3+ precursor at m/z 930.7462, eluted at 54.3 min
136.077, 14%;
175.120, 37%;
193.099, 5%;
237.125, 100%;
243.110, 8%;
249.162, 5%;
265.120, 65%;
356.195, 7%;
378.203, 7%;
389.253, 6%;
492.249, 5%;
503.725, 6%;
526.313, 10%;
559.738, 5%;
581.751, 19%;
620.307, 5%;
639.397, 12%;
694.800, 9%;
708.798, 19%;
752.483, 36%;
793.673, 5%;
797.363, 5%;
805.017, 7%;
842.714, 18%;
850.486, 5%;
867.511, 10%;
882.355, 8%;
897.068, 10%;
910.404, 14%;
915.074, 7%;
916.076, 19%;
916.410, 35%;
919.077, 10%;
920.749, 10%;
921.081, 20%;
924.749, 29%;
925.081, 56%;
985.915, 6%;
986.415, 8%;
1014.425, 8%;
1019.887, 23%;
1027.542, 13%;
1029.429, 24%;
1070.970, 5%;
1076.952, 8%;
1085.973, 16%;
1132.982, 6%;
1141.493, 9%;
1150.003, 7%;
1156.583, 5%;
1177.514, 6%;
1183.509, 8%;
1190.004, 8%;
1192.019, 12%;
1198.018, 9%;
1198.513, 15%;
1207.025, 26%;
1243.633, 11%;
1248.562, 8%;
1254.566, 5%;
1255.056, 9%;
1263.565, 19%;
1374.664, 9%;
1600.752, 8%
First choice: TYINQLSMNSPEMSEC[Carbamidomethyl]DILHTLR and a calcium ion in place of two protons (+37.947 Da), position not fixed by the fragments (90%)
Measured neutral mass: 2789.217 Da
Peak identities: y1 +R = 175.120, y3 +TL = 389.253, y4 +H = 526.313, y5 +L = 639.397, y6 +I = 752.483, y7 +D = 867.511, y8 +C[Carbamidomethyl] = 1027.542, y9 +E = 1156.583, y11 +MS = 1374.664, y16^2 = 985.915, y17^2 +S = 1029.429, y18^2 +L = 1085.973, y19^2 +Q = 1150.003, y20^2 +N = 1207.025, y20^3 = 805.017, y21^2 +I = 1263.565, y21^3 = 842.714, y22^3 +Y = 897.068, b2 +TY = 265.120, b3 +I = 378.203, b4 +N = 492.249, b5 +Q = 620.307, y7-NH3 = 850.486, y19-NH3^2 = 1141.493, y20-H2O^2 = 1198.018, y20-NH3^2 = 1198.513, y21-H2O^2 = 1254.566, y21-NH3^2 = 1255.056, a2 = 237.125, parent-H2O^3 = 924.749, parent-NH3^3 = 925.081, internal NQ = 243.110, internal INQ = 356.195, Y immonium = 136.077, y16^2+i = 986.415

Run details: The enzyme used for digestion was trypsin. Instrument: Orbitrap Exploris 480, HCD.